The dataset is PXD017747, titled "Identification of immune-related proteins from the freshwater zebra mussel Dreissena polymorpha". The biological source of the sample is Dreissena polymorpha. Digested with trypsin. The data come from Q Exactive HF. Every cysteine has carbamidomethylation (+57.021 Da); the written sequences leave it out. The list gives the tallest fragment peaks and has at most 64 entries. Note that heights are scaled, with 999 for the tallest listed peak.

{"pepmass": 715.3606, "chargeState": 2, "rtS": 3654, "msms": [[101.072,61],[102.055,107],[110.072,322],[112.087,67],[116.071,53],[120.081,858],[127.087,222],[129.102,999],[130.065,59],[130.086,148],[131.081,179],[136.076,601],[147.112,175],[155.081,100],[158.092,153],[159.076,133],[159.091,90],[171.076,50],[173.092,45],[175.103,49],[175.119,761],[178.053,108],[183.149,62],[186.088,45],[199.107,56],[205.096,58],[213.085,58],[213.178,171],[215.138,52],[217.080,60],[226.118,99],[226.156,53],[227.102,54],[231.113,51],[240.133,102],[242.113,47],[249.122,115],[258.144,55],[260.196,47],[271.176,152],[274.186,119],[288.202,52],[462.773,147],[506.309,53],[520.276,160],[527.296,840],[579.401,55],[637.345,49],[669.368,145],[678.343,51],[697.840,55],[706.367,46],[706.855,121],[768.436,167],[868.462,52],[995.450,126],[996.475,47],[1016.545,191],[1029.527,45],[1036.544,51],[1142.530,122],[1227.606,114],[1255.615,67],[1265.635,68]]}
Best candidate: FGGDERVYAFLR, probability 90%
Calculated mass: 1428.7150 Da
Precursor error: -5.8 ppm
Bond coverage: 9 of 11
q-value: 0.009
Taxon: Dreissena polymorpha
Precursor neutral mass: 1428.707 Da
Fragment assignments: 175.12 (y1+), 288.20 (y2+), 506.31 (y4+), 669.37 (y5+), 768.44 (y6+), 462.77 (y7++), 527.30 (y8++), 205.10 (b2+), 995.45 (b9+), 1142.53 (b10+), 1255.62 (b11+), 158.09 (y1-NH3+), 271.18 (y2-NH3+), 1036.54 (y8-NH3+), 1265.64 (y11-NH3+), 1227.61 (a11+), 706.37 (prec-H2O++), 706.86 (prec-NH3++), 102.06 (imm(E)), 112.09 (imm(R-NH3)), 120.08 (imm(F)), 136.08 (imm(Y))